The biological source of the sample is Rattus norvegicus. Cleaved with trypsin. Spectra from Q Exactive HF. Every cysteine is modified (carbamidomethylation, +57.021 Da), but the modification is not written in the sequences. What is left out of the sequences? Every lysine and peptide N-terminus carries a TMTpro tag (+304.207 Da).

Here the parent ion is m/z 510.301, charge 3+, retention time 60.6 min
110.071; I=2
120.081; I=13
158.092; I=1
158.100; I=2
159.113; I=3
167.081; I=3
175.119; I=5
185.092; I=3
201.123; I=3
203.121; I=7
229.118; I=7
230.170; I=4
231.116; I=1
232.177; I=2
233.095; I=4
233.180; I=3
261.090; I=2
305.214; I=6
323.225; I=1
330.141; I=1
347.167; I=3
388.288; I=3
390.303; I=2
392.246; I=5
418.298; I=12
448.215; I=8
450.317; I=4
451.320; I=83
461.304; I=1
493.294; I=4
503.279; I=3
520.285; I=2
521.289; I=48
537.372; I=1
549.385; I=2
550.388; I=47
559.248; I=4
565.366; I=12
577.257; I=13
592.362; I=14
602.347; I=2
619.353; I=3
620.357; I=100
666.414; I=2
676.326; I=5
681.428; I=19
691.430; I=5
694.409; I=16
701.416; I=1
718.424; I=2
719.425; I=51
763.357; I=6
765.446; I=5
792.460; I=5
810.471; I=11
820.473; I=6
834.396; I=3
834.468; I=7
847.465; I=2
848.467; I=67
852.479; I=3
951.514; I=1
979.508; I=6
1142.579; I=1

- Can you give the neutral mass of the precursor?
  Computed: 1527.881 Da. Method: (m/z − 1.00728) × 3.

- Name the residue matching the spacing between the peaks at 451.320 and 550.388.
  With a residue mass of 99.068, valine (V) matches the gap of 99.068.

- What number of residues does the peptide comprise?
  8 amino acid residues.

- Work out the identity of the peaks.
    201.123 int. EV-CO
  203.121 int. MV-CO
  229.118 int. EV
  231.116 int. MV
  233.095 int. EM-CO
  261.090 int. EM
  305.214 whole tag
  392.246 b1
  451.320 y1
  493.294 a2
  503.279 b2-H2O
  521.289 b2
  550.388 y2
  592.362 a3
  602.347 b3-H2O
  620.357 b3
  681.428 y3
  691.430 a4
  701.416 b4-H2O
  719.425 b4
  792.460 y4-H2O
  810.471 y4
  820.473 a5
  848.467 b5
  951.514 a6
  979.508 b6

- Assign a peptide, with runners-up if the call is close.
  SEVVEMVK (confident, 99%)

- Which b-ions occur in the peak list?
  b1, b2, b3, b4, b5 and b6.

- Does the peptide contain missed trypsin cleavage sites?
  There are none.